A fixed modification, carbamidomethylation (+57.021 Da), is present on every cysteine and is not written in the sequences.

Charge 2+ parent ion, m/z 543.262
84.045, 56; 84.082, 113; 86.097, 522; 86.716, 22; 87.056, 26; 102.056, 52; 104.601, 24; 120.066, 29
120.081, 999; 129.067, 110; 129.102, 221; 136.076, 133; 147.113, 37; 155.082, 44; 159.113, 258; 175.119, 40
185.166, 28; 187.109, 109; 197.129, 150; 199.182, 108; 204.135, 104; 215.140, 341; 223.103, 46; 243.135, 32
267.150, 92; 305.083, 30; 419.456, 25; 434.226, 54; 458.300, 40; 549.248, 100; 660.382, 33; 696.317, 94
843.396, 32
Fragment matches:
147.113  y1 +K
204.135  y2 +G
434.226  y4 +TE
549.248  y5 +D
696.317  y6 +F
843.396  y7 +F
243.135  b2 +EI
129.102  y1-H2O
187.109  y2-NH3
102.056  a1
215.140  a2
84.045  imm E-H2O
84.082  imm K-NH3
86.097  imm L/I
120.081  imm F
What it could be:
* EIFFDTEGK: high, 99%
Modified residues: none | Theoretical neutral mass: 1084.5077 Da | Share of listed intensity explained: 70% | Cleavages seen: 6 of 8 | Measured neutral mass: 1084.509 Da | Order not shown by the fragments: E1-I2, T6-E7

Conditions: Material from Sordaria macrospora was analysed. Recorded for this sample: material: mycelium, biotin affinity-enriched proteins; medium: Biomalt maize medium. Digestion enzyme: trypsin. MS instrument: Q Exactive HF. These are deconvoluted peaks, so an ion of higher charge, the precursor included, can appear at its 1+ m/z.